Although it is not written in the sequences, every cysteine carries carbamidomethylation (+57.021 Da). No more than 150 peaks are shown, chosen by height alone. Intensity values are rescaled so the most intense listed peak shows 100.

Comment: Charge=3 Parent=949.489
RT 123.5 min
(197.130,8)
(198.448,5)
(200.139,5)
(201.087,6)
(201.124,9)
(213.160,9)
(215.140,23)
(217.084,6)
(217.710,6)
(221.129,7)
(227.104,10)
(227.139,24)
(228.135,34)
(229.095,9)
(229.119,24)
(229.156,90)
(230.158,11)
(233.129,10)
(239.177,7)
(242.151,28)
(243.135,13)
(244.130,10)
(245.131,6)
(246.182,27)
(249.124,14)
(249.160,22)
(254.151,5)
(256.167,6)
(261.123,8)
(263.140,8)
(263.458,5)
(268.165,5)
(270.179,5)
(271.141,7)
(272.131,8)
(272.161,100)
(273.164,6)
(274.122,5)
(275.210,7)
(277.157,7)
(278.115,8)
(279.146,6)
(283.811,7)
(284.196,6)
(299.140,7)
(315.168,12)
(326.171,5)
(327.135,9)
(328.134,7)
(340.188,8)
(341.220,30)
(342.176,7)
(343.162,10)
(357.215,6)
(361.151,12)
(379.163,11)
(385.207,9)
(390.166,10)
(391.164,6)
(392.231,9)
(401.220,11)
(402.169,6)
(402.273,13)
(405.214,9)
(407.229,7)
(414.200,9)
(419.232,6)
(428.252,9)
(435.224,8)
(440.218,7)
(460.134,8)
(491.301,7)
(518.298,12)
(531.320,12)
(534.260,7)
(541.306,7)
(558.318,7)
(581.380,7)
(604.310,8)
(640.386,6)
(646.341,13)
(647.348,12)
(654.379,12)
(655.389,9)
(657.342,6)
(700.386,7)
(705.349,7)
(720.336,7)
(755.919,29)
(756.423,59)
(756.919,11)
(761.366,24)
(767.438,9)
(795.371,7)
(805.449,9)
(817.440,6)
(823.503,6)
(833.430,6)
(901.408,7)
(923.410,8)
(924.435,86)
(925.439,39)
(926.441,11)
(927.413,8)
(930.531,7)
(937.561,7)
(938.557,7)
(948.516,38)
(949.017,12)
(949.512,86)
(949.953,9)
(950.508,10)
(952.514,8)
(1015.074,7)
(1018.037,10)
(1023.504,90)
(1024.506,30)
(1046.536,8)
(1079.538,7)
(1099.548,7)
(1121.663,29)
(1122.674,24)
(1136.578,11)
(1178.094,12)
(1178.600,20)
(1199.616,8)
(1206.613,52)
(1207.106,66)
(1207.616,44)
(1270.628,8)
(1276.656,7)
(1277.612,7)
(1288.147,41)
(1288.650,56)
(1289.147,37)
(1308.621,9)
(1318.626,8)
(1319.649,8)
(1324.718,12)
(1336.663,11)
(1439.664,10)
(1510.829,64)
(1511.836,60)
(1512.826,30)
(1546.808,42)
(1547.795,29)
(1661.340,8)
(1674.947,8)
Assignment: SAIYGGTYMLDKPIEAIVYDDEGVVK
Confidence in the match: 0.99
Calculated mass: 2845.4096 Da
Bond coverage: 14 of 25
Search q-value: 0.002
Taxon: Nematostella vectensis
Precursor neutral mass: 2845.445 Da
Cleavage: one end was not made by the enzyme
Order taken from the database: S1-I3, G6-K12, P13-I14, G23-V24, V25-K26
Interpreted peaks: 272.161 = b3 | 1023.504 = y9 | 229.156 = y2-NH3 | 924.435 = y8 | 1207.106 = y22++ iso1 | 1288.650 = y23++ iso1 | 1206.613 = y22++ | 1207.616 = y22++ iso2 | 1546.808 = y14 | 1288.147 = y23++ | 925.439 = y8 iso1 | 1289.147 = y23++ iso2 | 1024.506 = y9 iso1 | 246.182 = y2 | 229.119 = internal LD | 761.366 = y7 | 215.140 = internal IE-CO | 249.160 = internal IY-CO | 1178.600 = y21++ iso1 | 402.273 = y4 | 646.341 = y6 | 243.135 = internal IE | 1178.094 = y21++ | 315.168 = y6-NH3++ | 531.320 = y5 | 1336.663 = y12 | 230.158 = y2-NH3 iso1 | 379.163 = internal YGGT | 1136.578 = y10 | 926.441 = y8 iso2 | 244.130 = internal DK | 201.124 = internal LD-CO | 405.214 = internal AIYG | 213.160 = internal IV | 385.207 = internal EGVV | 340.188 = internal PIE | 1319.649 = y12-NH3 | 435.224 = b4 | 263.140 = internal VY | 604.310 = y11++ | 278.115 = internal YGG | 407.229 = a4 | 795.371 = b8-H2O | 277.157 = internal IY | 357.215 = internal LDK | 201.087 = internal EA | 284.196 = internal AIV | 245.131 = internal ML | 256.167 = internal GVV | 273.164 = b3 iso1 | 254.151 = b3-H2O

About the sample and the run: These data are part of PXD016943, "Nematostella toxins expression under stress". Species of origin: Nematostella vectensis. The sample: material: whole polyps (3 females pooled); strain: North Carolina population; treatment: control (20 °C, normal conditions). The peptides come from proteins digested with trypsin. Mass spectrometer: Q Exactive. Fragmentation method: HCD.